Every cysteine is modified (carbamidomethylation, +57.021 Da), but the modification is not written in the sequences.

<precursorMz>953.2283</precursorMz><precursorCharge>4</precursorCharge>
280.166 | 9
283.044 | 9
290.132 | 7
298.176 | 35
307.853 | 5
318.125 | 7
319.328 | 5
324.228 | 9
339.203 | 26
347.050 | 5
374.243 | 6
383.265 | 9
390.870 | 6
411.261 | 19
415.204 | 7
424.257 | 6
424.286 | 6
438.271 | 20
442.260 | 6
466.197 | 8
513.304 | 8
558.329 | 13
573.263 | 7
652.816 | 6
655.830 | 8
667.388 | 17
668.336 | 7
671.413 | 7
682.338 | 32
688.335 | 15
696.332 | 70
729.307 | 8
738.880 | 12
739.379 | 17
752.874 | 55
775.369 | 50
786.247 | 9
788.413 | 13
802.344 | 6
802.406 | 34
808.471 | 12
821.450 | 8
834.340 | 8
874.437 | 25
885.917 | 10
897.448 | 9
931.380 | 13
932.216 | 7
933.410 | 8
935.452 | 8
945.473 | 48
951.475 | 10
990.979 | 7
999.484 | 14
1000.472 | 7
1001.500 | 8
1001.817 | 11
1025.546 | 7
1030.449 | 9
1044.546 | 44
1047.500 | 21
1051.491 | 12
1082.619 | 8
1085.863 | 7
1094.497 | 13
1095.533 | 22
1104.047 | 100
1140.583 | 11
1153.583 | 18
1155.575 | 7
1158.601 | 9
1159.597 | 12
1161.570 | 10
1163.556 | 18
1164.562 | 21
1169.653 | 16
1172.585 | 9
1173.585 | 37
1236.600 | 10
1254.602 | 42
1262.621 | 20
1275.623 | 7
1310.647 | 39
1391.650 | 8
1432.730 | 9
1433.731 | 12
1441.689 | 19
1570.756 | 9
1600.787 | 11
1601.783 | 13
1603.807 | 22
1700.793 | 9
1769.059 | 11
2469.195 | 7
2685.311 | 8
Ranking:
1) SPILFLHSEDDHLVPIQVAEQMHEVAVSAQNAER | 0.98
Molecular formula: C166H261N47O54S | Theoretical neutral mass: 3808.8843 Da | Precursor mass error: -0.0 ppm | Bonds covered: 17 of 33 | Precursor neutral mass: 3808.884 Da | Residues whose order the peaks leave open: S1-I3, S8-D11, P15-Q21, A29-R34
Matched peaks: b3-H2O = 280.166, b3 = 298.176, internal-PIL = 324.228, internal-PIQ = 339.203, internal-ILF = 374.243, a4 = 383.265, b4 = 411.261, internal-VPIQ = 438.271, b5 = 558.329, y12²⁺ = 655.830, b6 = 671.413, y6 = 688.335, b12²⁺ = 696.332, b13²⁺ = 752.874, y7 = 775.369, b14²⁺ = 802.406, b7 = 808.471, y8 = 874.437, y9 = 945.473, y10 = 1044.546, y20-NH3²⁺ = 1095.533, y20²⁺ = 1104.047, y21²⁺ = 1153.583, y11-H2O = 1155.575, y11 = 1173.585, b11-H2O = 1236.600, b11 = 1254.602, y12 = 1310.647, b12 = 1391.650, y13 = 1441.689, b14 = 1603.807

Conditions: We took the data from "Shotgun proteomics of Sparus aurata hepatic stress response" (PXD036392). Sample source (organism): Sparus aurata. The sample: material: liver; trial: net handling; time: 45 days. Digestion enzyme: trypsin. The mass spectrometer used for acquisition was Q Exactive.